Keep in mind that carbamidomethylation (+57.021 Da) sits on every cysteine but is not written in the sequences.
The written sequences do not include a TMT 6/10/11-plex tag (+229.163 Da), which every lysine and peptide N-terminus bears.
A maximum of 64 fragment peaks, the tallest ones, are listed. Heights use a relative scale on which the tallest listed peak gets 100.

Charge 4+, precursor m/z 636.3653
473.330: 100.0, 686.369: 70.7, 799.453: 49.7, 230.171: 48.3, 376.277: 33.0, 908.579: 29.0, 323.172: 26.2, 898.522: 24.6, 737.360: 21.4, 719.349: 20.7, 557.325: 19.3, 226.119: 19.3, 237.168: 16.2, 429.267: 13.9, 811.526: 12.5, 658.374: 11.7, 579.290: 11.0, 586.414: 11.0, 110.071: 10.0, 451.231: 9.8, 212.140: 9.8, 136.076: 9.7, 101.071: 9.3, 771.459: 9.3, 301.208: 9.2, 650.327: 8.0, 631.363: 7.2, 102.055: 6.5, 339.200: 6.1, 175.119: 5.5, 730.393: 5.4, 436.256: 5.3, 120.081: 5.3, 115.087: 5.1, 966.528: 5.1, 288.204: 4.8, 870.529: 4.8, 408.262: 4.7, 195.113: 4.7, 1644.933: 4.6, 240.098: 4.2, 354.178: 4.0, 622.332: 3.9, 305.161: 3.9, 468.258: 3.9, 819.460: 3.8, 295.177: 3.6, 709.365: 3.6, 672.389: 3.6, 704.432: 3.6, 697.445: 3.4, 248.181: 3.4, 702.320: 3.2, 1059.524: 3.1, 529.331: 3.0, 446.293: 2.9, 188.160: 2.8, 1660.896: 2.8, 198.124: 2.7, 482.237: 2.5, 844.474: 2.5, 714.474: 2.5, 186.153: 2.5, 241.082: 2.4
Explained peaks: y1 = 376.28; y2 = 473.33; y2 2+ = 237.17; y3 = 586.41; y4 = 714.47; y5 = 811.53; y6 = 908.58; y13 = 1644.93; b1 = 301.21; b2 = 429.27; b3 = 557.33; b4 = 686.37; b5 = 799.45; b6 = 898.52; y4-NH3 = 697.45; a3 = 529.33; a4 = 658.37; a5 = 771.46; a6 = 870.53; internal PP = 195.11; internal PQ-CO = 198.12; internal PQ = 226.12; internal PPQ = 323.17; internal PQQ = 354.18; internal PPQL = 436.26; internal PPQQ = 451.23; internal PQQQ = 482.24; internal PPQQQ = 579.29; internal PPQQQA = 650.33; imm Q = 101.07; imm E = 102.06; whole tag = 230.17
Candidates:
1. AQQELVPPQQQASPPQLPK: almost certain
Modifications: only the fixed ones
Chemical formula: C108[13C]8H190N28[15N]2O33
Explained intensity: 76%
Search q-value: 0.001
Species: Homo sapiens

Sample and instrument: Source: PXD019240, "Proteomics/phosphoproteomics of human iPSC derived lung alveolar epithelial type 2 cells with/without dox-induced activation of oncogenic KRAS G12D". The sample was sourced from Homo sapiens. Recorded for this sample: strain: iPSC line with NKX2-1 GFP and SFTPC tdTomato reporters; material: iPSC-derived alveolar epithelial type 2 cells; genotype: doxycycline-inducible KRAS G12D in AAVS1; extract: whole proteome; tmt mix: doxycycline vs vehicle. The protease here was trypsin. The mass spectrometer used for acquisition was Q Exactive HF-X. Fragment peaks have been charge-reduced to 1+ wherever their charge could be determined.